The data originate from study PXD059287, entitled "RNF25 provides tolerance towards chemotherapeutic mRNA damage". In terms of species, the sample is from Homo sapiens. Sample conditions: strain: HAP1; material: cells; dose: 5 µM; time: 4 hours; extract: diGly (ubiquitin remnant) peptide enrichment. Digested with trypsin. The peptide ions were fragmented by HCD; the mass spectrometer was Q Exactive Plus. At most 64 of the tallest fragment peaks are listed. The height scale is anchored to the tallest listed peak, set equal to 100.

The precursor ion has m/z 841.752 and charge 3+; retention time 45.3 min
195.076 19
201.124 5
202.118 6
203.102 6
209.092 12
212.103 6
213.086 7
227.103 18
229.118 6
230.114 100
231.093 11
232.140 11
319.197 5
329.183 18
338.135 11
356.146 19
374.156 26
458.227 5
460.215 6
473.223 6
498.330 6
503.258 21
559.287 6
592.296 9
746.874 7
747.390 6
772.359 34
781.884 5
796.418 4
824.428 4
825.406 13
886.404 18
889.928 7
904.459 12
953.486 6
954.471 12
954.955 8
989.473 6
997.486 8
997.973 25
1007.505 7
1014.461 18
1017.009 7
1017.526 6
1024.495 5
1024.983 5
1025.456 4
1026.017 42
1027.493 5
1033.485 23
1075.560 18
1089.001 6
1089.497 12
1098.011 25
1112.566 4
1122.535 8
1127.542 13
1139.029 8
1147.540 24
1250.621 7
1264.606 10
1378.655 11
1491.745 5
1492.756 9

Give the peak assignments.
319.197: y3
592.296: y6
1007.505: y10
1122.535: y11
1250.621: y12
1492.756: y13
746.874: y13 2+
796.418: y14 2+
904.459: y16 2+
997.486: y18 2+
1026.017: y19 2+
1075.560: y20 2+
374.156: b3
473.223: b4
989.473: y10-H2O
1017.009: y19-H2O 2+
227.103: b2-H2O
356.146: b3-H2O
329.183: int(SQL)

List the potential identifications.
[+42.0106]-TTEVGSVSEVK[+114.0429]KDSSQLGTDATK [0.95]